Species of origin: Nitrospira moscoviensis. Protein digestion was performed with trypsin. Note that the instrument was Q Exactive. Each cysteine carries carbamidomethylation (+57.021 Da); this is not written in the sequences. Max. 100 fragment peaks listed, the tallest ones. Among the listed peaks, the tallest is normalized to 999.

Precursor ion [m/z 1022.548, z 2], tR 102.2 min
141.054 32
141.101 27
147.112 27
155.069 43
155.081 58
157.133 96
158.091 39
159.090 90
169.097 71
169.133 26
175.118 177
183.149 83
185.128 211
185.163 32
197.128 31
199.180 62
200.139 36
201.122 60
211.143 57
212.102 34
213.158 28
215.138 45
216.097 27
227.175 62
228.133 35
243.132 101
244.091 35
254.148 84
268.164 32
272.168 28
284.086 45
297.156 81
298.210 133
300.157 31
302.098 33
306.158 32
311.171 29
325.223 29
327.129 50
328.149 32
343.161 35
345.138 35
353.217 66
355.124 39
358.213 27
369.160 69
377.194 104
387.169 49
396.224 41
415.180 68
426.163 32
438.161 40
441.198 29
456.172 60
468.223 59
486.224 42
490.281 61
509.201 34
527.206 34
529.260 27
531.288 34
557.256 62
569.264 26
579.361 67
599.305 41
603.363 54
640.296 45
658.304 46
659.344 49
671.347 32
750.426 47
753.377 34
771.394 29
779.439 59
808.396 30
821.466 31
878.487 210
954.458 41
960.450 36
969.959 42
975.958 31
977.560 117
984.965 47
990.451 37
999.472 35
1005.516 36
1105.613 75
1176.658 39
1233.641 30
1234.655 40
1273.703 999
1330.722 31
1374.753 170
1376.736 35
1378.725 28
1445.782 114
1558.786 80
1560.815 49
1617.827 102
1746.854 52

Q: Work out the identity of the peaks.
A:
1273.703 → y12
185.128 → b2
878.487 → y8
175.118 → y1
1374.753 → y13
298.210 → b3
977.560 → y9
1445.782 → y14
377.194 → y3
1617.827 → y16
243.132 → internal-IE
157.133 → a2
297.156 → internal-PAQ
1105.613 → y10
169.097 → internal-PA
415.180 → internal-IEGD
227.175 → internal-LI
199.180 → internal-LI-CO
490.281 → y4
603.363 → y5
1746.854 → y17
1560.815 → y15
750.426 → y6
215.138 → internal-IE-CO
284.086 → internal-EGD-H2O
396.224 → internal-PAQV
599.305 → b6
158.091 → y1-NH3
1176.658 → y11
200.139 → internal-QV-CO
244.091 → internal-GDA
228.133 → internal-QV
345.138 → internal-GDAT
753.377 → b8-H2O
302.098 → internal-EGD
306.158 → y2
300.157 → internal-IEG
821.466 → y7
771.394 → b8
141.101 → internal-PA-CO

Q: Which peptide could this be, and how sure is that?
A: {"ALIEGDATPAQVGAFLIAMR": 0.99}

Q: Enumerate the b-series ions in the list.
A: b2, b3, b6 and b8.